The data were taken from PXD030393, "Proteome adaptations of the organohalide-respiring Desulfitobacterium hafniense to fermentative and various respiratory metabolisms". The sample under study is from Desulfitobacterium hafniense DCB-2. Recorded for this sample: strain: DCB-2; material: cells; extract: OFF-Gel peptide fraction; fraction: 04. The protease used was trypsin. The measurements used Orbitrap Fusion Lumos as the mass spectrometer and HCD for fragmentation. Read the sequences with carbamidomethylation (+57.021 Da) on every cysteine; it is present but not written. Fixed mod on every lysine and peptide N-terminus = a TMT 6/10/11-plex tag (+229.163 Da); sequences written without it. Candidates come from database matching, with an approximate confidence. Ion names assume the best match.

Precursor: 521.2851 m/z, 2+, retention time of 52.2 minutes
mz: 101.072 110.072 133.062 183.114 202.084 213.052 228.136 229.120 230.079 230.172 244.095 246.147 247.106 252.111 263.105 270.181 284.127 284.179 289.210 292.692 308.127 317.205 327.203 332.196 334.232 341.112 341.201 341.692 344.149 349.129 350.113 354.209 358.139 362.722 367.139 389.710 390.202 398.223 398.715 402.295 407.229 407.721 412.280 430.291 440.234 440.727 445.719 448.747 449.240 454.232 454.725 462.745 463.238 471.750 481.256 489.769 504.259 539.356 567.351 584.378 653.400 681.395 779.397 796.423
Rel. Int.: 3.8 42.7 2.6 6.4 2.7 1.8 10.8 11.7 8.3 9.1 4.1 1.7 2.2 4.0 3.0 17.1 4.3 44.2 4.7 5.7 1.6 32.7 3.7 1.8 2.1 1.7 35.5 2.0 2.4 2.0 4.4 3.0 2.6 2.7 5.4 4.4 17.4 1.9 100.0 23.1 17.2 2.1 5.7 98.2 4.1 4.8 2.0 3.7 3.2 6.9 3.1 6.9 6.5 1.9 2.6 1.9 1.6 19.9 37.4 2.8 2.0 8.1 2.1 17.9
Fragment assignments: y2 +QV 246.147, b1 +S 317.205, b2 +L 430.291, b3 +H 567.351, b4 +N 681.395, b4^2 341.201, b5 +D 796.423, b5^2 398.715, b6^2 +Q 462.745, y2-18 228.136, y2-17 229.120, y3-17 344.149, b2-18 412.280, b4-18^2 332.196, b5-17 779.397, b5-18^2 389.710, b5-17^2 390.202, b6-17^2 454.232, a1 289.210, a2 402.295, a3 539.356, a4 653.400, int. ND-28 202.084, int. ND 230.079, int. DQ 244.095, int. HN 252.111, int. NDQ 358.139, int. HND 367.139, imm. Q 101.072, imm. H 110.072, tag ion 230.172
Peptide candidates:
1) SLHNDQV (confidence 95%)
Formula: C41[13C]4H73N12[15N]O15
Calculated mass: 1040.5454 Da
Explained intensity: 76%
Bonds covered: 6 of 6
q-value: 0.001
From protein: Antitoxin (Dhaf_3875, B8FSA3)
Organism: Desulfitobacterium hafniense
Order not fixed by the main ion series: none